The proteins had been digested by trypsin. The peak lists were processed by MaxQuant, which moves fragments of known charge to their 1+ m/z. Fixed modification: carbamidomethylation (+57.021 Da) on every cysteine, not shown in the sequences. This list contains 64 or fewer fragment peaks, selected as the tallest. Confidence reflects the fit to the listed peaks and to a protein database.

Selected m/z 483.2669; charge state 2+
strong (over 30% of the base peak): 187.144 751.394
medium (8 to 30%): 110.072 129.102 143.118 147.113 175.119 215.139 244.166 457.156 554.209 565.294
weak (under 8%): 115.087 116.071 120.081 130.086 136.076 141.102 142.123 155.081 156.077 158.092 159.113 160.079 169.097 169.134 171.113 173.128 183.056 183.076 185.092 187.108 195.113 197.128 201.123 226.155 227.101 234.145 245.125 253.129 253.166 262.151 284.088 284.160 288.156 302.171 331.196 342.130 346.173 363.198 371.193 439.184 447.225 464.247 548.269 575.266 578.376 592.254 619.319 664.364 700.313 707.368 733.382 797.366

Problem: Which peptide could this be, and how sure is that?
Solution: TISVTTTSR
Probability correct: 99%

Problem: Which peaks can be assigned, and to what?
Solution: 158.09: y1-NH3+, 159.11: internal SV-CO, 169.10: internal SV-H2O, 173.13: internal IS-CO, 175.12: y1+, 187.11: internal SV, 187.14: a2+, 197.13: b2-H2O+, 201.12: internal IS, 215.14: b2+, 245.13: y2-NH3+, 262.15: y2+, 284.16: b3-H2O+, 288.16: internal SVT, 302.17: b3+, 346.17: y3-NH3+, 363.20: y3+, 447.23: y4-NH3+, 464.25: y4+, 548.27: y5-NH3+, 565.29: y5+, 664.36: y6+, 733.38: y7-H2O+, 751.39: y7+

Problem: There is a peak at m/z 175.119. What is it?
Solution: The ion y1+ accounts for m/z 175.119: the last residue (R), charge 1+.

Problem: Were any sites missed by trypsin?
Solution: Zero missed sites.

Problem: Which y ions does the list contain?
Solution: y1, y2, y3, y4, y5, y6 and y7.

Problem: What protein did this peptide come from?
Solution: Cyclin-dependent kinase 12 (LOC118269339, A0A9R0DYR8, Spodoptera frugiperda), residues 97 to 105; the same sequence is also encoded elsewhere (other genes: 1).